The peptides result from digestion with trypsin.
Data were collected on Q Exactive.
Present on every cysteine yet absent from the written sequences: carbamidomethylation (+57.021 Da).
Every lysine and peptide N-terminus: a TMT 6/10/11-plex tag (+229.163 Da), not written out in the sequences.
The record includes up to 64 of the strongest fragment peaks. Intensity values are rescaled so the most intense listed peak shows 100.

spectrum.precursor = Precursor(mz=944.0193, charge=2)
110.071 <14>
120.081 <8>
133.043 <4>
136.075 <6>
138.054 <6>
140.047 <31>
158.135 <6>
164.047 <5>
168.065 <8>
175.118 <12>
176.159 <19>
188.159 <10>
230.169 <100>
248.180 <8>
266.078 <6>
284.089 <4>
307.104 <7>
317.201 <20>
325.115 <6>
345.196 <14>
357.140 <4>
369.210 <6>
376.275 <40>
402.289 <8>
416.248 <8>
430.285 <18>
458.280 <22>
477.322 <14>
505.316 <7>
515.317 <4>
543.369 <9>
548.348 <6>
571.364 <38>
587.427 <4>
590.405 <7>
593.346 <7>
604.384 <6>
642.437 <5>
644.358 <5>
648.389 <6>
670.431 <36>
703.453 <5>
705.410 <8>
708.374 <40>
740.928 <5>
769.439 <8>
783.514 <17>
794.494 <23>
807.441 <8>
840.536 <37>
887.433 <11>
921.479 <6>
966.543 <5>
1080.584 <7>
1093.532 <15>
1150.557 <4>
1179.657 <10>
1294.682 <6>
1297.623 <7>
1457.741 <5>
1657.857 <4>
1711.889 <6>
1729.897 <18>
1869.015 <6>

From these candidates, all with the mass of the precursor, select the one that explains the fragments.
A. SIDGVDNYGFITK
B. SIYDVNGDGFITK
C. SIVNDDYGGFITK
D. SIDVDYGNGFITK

Candidate B.

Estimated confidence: 0.99
Assigned peaks: y1 +K 376.275; y2 +T 477.322; y3 +I 590.405; y5 +GF 794.494; y7 +GD 966.543; y8 +N 1080.584; y9 +V 1179.657; y10 +D 1294.682; y11 +Y 1457.741; b1 +S 317.201; b2 +I 430.285; b3 +Y 593.346; b4 +D 708.374; b5 +V 807.441; b6 +N 921.479; b8 +GD 1093.532; b9 +G 1150.557; b10 +F 1297.623; a2 402.289; F immonium 120.081; Y immonium 136.075; tag ion 230.169